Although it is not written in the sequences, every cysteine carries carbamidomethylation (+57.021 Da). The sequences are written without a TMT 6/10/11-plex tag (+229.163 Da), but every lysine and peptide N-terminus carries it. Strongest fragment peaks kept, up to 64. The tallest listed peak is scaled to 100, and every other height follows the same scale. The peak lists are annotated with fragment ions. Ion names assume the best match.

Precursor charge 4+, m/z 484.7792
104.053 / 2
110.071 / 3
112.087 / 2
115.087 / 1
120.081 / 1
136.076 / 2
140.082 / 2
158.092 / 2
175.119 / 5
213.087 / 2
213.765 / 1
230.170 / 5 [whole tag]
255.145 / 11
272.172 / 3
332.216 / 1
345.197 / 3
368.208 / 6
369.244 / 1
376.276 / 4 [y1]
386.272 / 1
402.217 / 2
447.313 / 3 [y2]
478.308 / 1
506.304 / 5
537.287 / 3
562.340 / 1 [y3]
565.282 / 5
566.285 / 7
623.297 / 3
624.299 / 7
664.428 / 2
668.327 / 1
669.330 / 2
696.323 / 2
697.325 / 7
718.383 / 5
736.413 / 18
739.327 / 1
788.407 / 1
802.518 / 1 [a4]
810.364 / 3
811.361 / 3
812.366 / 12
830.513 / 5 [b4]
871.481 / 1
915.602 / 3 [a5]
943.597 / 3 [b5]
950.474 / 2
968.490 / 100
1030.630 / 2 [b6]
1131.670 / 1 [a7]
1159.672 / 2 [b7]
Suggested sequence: ADGKISEQSDAK (0.90)
Bond coverage: 7 of 11; Precursor neutral mass: 1935.088 Da; Stretches of unproven order: A1-K4, Q8-S9

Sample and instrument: This sample is of Homo sapiens origin. Experimental condition: material: esophageal biopsy; multiplexed: Barrett's esophagus, paired adjacent normal and non-Barrett's control biopsies. The digest was prepared with trypsin. Note that the instrument was Q Exactive HF-X. Processing: isotope clusters collapsed and converted to charge 1; other peaks left as measured.